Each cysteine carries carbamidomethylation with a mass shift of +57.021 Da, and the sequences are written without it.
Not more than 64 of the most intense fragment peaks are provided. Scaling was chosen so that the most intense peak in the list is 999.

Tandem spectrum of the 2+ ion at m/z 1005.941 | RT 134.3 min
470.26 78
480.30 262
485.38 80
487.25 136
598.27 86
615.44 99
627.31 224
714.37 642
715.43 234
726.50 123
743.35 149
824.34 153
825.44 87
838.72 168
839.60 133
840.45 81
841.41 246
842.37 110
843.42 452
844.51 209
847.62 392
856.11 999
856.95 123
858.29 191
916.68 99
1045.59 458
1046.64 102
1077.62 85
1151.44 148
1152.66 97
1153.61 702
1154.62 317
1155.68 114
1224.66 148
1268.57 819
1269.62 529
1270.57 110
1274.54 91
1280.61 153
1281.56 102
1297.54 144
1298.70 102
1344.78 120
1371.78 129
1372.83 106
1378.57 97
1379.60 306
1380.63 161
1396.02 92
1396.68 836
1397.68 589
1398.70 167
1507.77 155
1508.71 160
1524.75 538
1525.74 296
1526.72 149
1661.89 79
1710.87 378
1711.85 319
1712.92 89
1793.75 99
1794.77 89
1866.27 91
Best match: WNWQQDYFESFFDAK (high, 99%)
Monoisotopic mass: 2009.8584 Da
Protein's organism: Bdellovibrio bacteriovorus
Matched peaks:
470.26,b3-17
480.30,y4
487.25,b3
598.27,b4-17
615.44,b4
627.31,y5
714.37,y6
715.43,y6 isotope
743.35,b5
841.41,b6-17
842.37,b6-17 isotope
843.42,y7
844.51,y7 isotope
856.11,y13(2+)
858.29,b6
1151.44,b8-17
1153.61,y9
1154.62,y9 isotope
1268.57,y10
1269.62,y10 isotope
1280.61,b9-17
1281.56,b9-17 isotope
1297.54,b9
1298.70,b9 isotope
1379.60,y11-17
1380.63,y11-17 isotope
1396.68,y11
1397.68,y11 isotope
1507.77,y12-17
1508.71,y12-17 isotope
1524.75,y12
1525.74,y12 isotope
1661.89,b12-17
1710.87,y13
1711.85,y13 isotope
1793.75,b13
1794.77,b13 isotope

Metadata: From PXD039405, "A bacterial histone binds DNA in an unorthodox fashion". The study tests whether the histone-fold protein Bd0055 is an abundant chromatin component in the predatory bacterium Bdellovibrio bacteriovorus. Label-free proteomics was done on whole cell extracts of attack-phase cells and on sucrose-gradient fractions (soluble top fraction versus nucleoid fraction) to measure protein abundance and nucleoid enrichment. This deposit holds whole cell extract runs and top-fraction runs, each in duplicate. Experimental condition: organism: Bdellovibrio bacteriovorus; material: cells; extract: sucrose gradient top fraction (soluble cytosolic proteins); method: LTQ Orbitrap Velos, CID, 120 min stepped gradient. Proteolysis: trypsin. Tandem mass spectra were obtained by CID. Low-resolution MS/MS; allow 0.5 m/z on fragment masses.